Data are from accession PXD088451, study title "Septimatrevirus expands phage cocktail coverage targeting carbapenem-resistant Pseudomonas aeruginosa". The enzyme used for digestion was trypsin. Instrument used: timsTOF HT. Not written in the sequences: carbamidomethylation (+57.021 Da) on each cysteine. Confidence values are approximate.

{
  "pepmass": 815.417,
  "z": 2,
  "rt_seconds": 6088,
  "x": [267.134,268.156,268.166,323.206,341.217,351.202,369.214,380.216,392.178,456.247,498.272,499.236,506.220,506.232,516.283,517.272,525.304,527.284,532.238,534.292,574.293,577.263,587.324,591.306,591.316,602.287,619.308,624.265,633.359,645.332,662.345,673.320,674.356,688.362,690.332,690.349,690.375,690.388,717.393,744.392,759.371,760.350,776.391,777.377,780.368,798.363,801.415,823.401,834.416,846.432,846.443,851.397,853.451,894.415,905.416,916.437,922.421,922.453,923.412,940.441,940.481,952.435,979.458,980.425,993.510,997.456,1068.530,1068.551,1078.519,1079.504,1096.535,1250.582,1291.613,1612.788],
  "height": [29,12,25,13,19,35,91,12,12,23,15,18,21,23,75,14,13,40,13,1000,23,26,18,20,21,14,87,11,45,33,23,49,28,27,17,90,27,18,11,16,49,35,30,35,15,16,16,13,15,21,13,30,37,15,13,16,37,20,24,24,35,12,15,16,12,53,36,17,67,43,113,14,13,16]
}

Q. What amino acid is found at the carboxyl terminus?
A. Phenylalanine, written F.

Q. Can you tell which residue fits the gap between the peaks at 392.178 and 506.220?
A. For a gap of 114.042, the match is asparagine (N), with residue mass 114.043.

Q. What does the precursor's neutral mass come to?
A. From (m/z − 1.00728) × 2 we get 1628.819 Da.

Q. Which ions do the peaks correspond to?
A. y2 at 267.134; internal PGL at 268.166; internal LNL at 341.217; internal PGLT at 369.214; y3 at 380.216; b3 at 392.178; internal DLNL at 456.247; b4 at 506.220; y5-H2O at 516.283; y5 at 534.292; a5 at 591.316; b5-NH3 at 602.287; b5 at 619.308; y6 at 633.359; b6-NH3 at 673.320; b6 at 690.349; y7 at 690.388; b7-H2O at 759.371; b7-NH3 at 760.350; b7 at 777.377; y8 at 853.451; b8-H2O at 922.421; y9-H2O at 922.453; b8-NH3 at 923.412; b8 at 940.441; y9 at 940.481; b9-H2O at 979.458; b9-NH3 at 980.425; y10-H2O at 993.510; b9 at 997.456; a10 at 1068.530; b10-H2O at 1078.519; b10-NH3 at 1079.504; b10 at 1096.535; b12 at 1250.582

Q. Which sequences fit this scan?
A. YDLNLASYGVPGLTF
Probability: 0.99

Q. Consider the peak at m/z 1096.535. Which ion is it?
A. Peak m/z 1096.535 -> b10: the first 10 residues (YDLNLASYGV), charge 1+.

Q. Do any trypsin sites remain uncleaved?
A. Zero.

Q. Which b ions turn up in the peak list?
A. b3, b4, b5, b6, b7, b8, b9, b10 and b12.